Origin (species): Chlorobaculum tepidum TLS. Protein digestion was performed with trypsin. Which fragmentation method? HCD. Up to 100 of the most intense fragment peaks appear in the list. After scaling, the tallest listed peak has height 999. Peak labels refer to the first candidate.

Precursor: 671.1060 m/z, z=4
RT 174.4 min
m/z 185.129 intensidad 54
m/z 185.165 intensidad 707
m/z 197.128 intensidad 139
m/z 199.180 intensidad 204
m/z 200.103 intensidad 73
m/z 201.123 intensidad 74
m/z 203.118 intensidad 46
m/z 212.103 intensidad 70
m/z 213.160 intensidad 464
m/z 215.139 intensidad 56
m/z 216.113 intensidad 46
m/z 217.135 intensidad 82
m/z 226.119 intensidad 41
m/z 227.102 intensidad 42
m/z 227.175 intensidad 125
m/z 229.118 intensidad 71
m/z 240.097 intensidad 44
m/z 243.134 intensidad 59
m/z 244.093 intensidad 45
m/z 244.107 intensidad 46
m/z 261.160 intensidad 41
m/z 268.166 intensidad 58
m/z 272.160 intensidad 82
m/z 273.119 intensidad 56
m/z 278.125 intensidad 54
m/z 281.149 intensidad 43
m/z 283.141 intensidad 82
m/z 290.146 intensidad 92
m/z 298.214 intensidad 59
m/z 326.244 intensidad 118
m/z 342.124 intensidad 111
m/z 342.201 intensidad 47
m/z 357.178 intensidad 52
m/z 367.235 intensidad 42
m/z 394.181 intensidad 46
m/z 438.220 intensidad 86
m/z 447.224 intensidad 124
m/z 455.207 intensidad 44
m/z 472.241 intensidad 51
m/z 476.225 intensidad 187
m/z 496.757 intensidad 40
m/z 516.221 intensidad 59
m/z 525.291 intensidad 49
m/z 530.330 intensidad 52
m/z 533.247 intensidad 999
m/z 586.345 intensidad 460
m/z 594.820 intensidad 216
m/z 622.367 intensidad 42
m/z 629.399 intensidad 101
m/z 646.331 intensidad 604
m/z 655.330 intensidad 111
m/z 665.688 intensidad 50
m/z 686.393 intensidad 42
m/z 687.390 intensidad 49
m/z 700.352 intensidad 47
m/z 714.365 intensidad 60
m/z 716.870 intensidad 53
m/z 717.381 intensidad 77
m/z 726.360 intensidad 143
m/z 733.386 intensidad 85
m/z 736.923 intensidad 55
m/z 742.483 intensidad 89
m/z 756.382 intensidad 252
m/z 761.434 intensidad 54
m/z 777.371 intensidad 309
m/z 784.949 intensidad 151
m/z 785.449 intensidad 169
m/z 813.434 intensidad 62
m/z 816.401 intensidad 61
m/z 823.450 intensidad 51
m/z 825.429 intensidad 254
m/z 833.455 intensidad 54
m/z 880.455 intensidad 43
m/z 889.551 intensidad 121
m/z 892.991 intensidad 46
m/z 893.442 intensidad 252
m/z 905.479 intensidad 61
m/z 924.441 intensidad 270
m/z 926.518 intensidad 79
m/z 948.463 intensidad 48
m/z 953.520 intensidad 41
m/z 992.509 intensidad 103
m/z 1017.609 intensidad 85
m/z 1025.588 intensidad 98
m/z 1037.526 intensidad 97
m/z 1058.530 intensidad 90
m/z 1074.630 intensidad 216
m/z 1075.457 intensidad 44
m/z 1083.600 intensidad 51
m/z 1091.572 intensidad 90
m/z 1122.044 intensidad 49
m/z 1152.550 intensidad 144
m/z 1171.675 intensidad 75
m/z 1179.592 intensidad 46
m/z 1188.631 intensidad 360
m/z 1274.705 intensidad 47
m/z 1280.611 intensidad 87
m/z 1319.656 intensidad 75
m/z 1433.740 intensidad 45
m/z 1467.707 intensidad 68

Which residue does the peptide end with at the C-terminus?
R, that is, arginine.

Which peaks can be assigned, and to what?
y(2)	290.15
y(3)	476.23
y(4)	533.25
y(5)	646.33
y(6)	777.37
y(7)	924.44
y(8)	1037.53
y(9)	1152.55
y(10)	1280.61
y(18)^2	1122.04
b(2)	213.16
b(3)	326.24
b(8)	926.52
b(9)	1025.59
y(2)-NH3	273.12
y(4)-NH3	516.22
a(2)	185.17
ILD internal	342.20
QDL internal	357.18
LDDK internal	472.24

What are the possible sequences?
VIILDDKEVFTKQDLFMLGWDR
Assignment confidence: almost certain, 99%

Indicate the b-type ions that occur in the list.
b2, b3, b8 and b9.

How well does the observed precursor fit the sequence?
Theoretical m/z = 671.1056, thus error = +0.5 ppm.